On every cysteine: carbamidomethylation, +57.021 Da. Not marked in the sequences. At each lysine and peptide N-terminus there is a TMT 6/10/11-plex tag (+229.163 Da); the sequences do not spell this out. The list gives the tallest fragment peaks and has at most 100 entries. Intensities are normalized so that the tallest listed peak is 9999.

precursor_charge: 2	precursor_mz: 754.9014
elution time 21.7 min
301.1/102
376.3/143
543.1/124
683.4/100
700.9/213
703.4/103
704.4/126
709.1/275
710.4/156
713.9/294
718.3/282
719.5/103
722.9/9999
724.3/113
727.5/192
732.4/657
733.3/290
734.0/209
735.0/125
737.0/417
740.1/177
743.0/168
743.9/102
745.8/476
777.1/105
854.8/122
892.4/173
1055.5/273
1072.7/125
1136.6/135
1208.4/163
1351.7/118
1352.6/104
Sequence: ASGTTAGTM(+15.99)LPTR, probability 0.90
Mods: oxidation on M9; Molecular formula: C59[13C]4H110N17[15N]O22S; Theoretical neutral mass: 1507.7867 Da; Precursor mass error: +1.0 ppm; Matched intensity: 5%; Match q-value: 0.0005; Species: Homo sapiens
Fragment ions: 745.8 [p-H2O++]; 718.3 [b6]; 719.5 [b6 iso1]

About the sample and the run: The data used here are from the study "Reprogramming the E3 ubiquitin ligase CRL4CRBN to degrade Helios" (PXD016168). Sample: Homo sapiens. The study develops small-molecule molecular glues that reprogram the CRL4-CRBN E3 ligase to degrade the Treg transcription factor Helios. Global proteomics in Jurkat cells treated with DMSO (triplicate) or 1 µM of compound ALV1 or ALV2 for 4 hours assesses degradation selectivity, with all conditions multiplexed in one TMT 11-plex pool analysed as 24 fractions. The sample: run type: fraction series; strain: Jurkat; material: cells; health: T-cell acute lymphoblastic leukemia cell line; time: 4 hours; tmt channels: vehicle (DMSO) x3, ALV1 1 µM, ALV2 1 µM; fraction: 5. Protease: trypsin. Instrument: Orbitrap Fusion Lumos; fragmentation: CID. Fragment masses are of low resolution, good to about 0.5 m/z.